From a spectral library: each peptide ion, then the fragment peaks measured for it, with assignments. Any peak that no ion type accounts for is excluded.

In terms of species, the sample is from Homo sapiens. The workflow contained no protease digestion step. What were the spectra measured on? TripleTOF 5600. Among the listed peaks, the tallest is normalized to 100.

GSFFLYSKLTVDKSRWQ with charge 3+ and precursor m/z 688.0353
```text
120.080 = 100 "imm F",
274.116 = 28 "b3-H2O",
576.287 = 26 "y4",
704.383 = 39 "y5",
819.415 = 74 "y6",
885.983 = 35 "y14++",
918.482 = 23 "y7",
1019.524 = 35 "y8",
1114.596 = 22 "y9-H2O",
1132.613 = 36 "y9",
1510.803 = 82 "y12",
1605.879 = 25 "y13-H2O",
1623.886 = 67 "y13",
1770.939 = 30 "y14",
1918.049 = 35 "y15"
```
Estimated confidence: secure, 99%